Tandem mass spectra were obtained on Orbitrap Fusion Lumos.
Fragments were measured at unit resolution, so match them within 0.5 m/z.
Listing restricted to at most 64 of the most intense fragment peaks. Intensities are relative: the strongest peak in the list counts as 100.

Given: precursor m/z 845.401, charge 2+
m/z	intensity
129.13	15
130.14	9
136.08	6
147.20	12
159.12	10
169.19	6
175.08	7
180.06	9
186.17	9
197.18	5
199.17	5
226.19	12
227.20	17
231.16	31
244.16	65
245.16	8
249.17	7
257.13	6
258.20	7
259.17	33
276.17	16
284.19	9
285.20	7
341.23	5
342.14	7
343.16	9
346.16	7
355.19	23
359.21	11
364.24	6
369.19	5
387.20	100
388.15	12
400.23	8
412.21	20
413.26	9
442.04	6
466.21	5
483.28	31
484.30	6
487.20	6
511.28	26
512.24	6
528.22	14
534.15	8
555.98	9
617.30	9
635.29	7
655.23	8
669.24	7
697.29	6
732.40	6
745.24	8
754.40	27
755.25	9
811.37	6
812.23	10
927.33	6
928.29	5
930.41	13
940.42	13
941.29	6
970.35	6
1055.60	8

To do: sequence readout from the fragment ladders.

Precursor m/z = 845.401, charge = 2+, neutral mass = 1688.787 Da.

The y-ion series, read from the C-terminus, with a start of 19.018 (water plus a proton):
y1 147.20: +128.18 = K/Q
y2 244.16: +96.96 = P
y3 343.16: +99.00 = V
y4 400.23: +57.07 = G
y5 528.22: +127.99 = K/Q
y7 754.40: +226.18 = a gap that could be E + P, or L/I + L/I
y8 940.42: +186.02 = W
y9 1055.60: +115.18 = D
Step from the final y ion to the whole peptide (MH+): 634.19 = a gap that this step does not resolve

Take a proton (1.007) as the start and read the b series from the N-terminus:
b2 259.17: +258.16 = a mass that would fit E + E
b3 387.20: +128.03 = K/Q
b4 534.15: +146.95 = F
b5 635.29: +101.14 = T

Combined: {258.16}(K/Q)FTDW{226.18}(K/Q)GVP(K/Q). These steps give only the mass of each gap.

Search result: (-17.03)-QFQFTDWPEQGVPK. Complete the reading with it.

(-17.03)-QF accounts for the 258.16 gap (calc. 258.100).
PE accounts for the 226.18 gap (calc. 226.095).
Whole peptide: calculated 1688.783 Da, measured 1688.787.

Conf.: almost certain
Fragment matches: 387.20 (b3), 244.16 (y2), 259.17 (b2), 231.16 (a2), 754.40 (y7), 511.28 (y5-17), 227.20 (y2-17), 129.13 (y1-18), 528.22 (y5), 940.42 (y8), 388.15 (b3 M+1), 147.20 (y1), 226.19 (y2-18), 359.21 (a3), 159.12 (W immonium), 755.25 (y7 M+1), 343.16 (y3), 617.30 (b5-18), 400.23 (y4), 534.15 (b4), 1055.60 (y9), 635.29 (b5), 941.29 (y8 M+1), 732.40 (b6-18), 512.24 (y5-17 M+1), 369.19 (b3-18)